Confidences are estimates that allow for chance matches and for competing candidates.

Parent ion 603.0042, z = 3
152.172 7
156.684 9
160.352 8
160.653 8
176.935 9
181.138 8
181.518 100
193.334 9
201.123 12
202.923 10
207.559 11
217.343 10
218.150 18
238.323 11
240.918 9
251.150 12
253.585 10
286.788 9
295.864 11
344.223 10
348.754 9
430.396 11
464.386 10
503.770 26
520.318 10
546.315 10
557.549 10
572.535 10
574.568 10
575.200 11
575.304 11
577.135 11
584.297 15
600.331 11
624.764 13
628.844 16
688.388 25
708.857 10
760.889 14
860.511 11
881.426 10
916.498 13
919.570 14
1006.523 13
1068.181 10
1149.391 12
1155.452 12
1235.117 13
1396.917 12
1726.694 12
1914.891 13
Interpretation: LHKVQADVDILVEEAK (confidence 90%)
Molecular formula: C80H135N21O26 | Theoretical neutral mass: 1805.9887 Da | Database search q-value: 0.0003 | Measured neutral mass: 1805.991 Da
Annotated peaks:
201.123  y2-NH3
218.150  y2
251.150  b2
503.770  b9++
575.304  y5
688.388  y6
916.498  y8
1006.523  b9

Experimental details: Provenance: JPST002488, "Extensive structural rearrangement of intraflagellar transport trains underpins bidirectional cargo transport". The biological material was derived from Chlamydomonas reinhardtii. Conditions of this sample: strain: CC-4422 (dhc1b-3, mt+); genotype: dhc1b-3 temperature-sensitive dynein-2 heavy chain mutant; material: cilia; treatment: 34 °C for 10 hours, in situ DSSO cross-linking; medium: Tris-acetate-phosphate (TAP); extract: DSSO cross-linked peptides, size exclusion chromatography fraction; fraction: SEC C4. Protease used: trypsin. For these measurements the instrument was Orbitrap Eclipse.